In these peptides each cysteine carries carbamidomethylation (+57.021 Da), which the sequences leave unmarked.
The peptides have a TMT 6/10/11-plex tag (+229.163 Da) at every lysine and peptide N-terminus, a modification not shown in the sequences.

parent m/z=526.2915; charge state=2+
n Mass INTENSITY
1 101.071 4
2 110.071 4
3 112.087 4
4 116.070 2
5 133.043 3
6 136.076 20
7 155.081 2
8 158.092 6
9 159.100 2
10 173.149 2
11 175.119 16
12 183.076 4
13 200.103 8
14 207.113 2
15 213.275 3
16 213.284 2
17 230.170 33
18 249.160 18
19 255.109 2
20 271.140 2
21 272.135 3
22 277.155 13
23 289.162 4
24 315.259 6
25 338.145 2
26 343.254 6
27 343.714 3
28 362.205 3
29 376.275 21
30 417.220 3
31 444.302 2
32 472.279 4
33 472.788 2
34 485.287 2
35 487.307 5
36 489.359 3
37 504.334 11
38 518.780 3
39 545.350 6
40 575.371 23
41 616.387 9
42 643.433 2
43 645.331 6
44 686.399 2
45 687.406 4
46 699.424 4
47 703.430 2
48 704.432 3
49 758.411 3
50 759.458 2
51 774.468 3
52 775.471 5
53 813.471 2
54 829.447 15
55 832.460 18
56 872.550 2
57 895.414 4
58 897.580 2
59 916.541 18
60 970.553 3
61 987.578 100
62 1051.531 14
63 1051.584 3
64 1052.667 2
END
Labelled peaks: [(230.170, "cleaved tag"), (175.119, "y(1)"), (616.387, "b(4)"), (343.254, "b(1)"), (645.331, "y(6)-CH4SO"), (158.092, "y(1)-NH3"), (545.350, "b(3)"), (315.259, "a(1)"), (699.424, "b(5)-CH4SO"), (112.087, "imm(R-NH3)"), (289.162, "y(2)"), (272.135, "y(2)-NH3"), (444.302, "b(2)"), (813.471, "b(6)-CH4SO")]
Sequence: LTTAM(+15.99)NR
Estimated confidence: 90%
Modifications: oxidation on M5
Calculated mass: 1050.5695 Da
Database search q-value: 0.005
Protein match: Mixed lineage kinase domain-like protein (MLKL, Q8NB16)
Location: 58-64
Neutral mass: 1050.568 Da

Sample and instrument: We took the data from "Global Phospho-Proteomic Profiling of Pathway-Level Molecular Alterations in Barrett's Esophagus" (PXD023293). This one is from Homo sapiens. Recorded for this sample: material: esophageal biopsy; multiplexed: Barrett's esophagus, paired adjacent normal and non-Barrett's control biopsies. Protein cleavage by trypsin. The experiment used Q Exactive HF-X as its mass spectrometer. Multiply charged fragments may be listed at their singly charged m/z, since the data were charge-deconvoluted.